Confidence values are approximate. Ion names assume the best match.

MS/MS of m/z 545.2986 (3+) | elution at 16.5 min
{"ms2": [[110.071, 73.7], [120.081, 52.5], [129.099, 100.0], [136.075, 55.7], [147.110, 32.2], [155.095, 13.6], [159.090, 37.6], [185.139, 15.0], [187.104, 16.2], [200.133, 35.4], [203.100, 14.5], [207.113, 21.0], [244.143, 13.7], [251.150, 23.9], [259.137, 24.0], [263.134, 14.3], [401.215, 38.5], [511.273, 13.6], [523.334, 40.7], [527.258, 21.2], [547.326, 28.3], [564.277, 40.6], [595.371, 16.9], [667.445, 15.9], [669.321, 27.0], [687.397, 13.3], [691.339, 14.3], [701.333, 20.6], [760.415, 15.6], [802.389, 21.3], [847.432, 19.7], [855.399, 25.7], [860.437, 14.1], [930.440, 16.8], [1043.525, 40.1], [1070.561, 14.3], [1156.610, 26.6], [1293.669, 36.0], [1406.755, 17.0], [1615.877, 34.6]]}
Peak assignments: 401.215 is y3; 564.277 is y4; 701.333 is y5; 802.389 is y6; 930.440 is y7; 1043.525 is y8; 1156.610 is y9; 1293.669 is y10; 1406.755 is y11; 110.071 is imm. H; 136.075 is imm. Y
Ranking:
  QVLHILQTHYPER	secure, 99%
Modifications: none; Molecular formula: C74H116N22O20; Precursor mass error: +0.2 ppm; Bonds covered: 9 of 12; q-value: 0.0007; Observed mass: 1632.874 Da; Order taken from the database: Q1-V2, P11-R13

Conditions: Digest: trypsin.